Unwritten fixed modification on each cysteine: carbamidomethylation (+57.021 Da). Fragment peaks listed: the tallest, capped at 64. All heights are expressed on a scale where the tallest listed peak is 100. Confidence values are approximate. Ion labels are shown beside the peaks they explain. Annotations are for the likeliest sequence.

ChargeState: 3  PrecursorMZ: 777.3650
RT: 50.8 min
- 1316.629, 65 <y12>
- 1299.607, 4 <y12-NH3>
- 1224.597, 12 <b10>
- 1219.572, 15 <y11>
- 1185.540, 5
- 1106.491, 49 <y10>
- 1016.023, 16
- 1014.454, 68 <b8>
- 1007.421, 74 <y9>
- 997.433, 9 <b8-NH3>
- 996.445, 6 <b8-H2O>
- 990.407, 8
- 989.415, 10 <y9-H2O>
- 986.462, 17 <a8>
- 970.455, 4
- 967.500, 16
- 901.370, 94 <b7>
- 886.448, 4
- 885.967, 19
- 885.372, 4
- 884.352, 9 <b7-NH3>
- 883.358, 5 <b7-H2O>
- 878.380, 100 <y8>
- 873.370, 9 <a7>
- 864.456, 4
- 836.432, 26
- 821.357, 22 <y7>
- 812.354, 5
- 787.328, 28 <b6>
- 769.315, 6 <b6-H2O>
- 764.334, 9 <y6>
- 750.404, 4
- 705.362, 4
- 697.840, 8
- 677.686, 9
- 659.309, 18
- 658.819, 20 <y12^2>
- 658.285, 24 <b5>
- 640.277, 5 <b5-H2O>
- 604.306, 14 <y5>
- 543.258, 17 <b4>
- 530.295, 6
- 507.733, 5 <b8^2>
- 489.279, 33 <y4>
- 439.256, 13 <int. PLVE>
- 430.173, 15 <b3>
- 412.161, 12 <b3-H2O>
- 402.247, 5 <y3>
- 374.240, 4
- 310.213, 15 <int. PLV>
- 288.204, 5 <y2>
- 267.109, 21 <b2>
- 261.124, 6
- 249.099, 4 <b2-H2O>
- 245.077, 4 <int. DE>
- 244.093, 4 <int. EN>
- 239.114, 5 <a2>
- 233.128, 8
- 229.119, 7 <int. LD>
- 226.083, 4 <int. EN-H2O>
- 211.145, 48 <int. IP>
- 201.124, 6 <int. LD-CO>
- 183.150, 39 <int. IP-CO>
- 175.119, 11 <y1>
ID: HEYLDENIPLVEGGCDSNLR
P(correct): 0.99
Modified residues: only the fixed ones | Formula: C98H152N28O36S | Monoisotopic mass: 2329.0645 Da | Intensity explained: 84% | Bond coverage: 18 of 19 | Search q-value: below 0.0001 | Observed mass: 2329.073 Da | Residues the ladder does not order: H1-E2

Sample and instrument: Peptides were produced with trypsin as the protease. Fragmentation: HCD.